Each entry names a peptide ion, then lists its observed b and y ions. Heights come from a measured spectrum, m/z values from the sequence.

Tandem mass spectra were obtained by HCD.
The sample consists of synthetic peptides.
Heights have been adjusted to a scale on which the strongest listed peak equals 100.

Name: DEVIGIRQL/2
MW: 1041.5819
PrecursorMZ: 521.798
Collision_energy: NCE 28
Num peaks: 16
132.102 2 y1
245.077 80 b2
260.160 1 y2
344.145 44 b3
350.229 3 y6 2+
399.763 1 y7 2+
416.262 11 y3
457.229 3 b4
514.251 3 b5
529.346 9 y4
586.367 100 y5
627.335 1 b6
699.451 79 y6
783.436 3 b7
798.520 22 y7
911.495 2 b8

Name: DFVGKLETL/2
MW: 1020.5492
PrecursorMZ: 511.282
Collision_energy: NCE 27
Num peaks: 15
132.102 15 y1
233.150 20 y2
263.103 80 b2
362.171 13 b3
380.234 9 y7 2+
419.193 1 b4
445.735 1 b8 2+
453.768 2 y8 2+
475.276 2 y4
547.287 1 b5
603.371 4 y5
660.393 100 y6
759.461 93 y7
789.414 13 b7
890.462 11 b8

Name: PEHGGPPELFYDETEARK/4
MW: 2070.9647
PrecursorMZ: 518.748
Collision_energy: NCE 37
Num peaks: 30
147.113 25 y1
182.584 5 b3 2+
211.095 4 b4 2+
227.103 47 b2
239.606 16 b5 2+
288.132 34 b6 2+
302.674 4 y5 2+
303.214 4 y2
336.659 15 b7 2+
367.196 3 y6 2+
374.251 24 y3
401.180 17 b8 2+
421.183 4 b4
424.709 10 y7 2+
457.722 9 b9 2+
478.204 100 b5
503.294 26 y4
506.241 18 y8 2+
575.257 28 b6
579.775 16 y9 2+
604.341 32 y5
636.317 9 y10 2+
733.384 31 y6
749.365 4 y12 2+
801.353 22 b8
848.411 43 y7
914.437 8 b9
1011.474 34 y8
1158.543 13 y9
1271.627 5 y10

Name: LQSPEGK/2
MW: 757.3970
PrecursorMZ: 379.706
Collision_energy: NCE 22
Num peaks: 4
204.134 8 y2
242.150 34 b2
517.262 100 y5
645.320 14 y6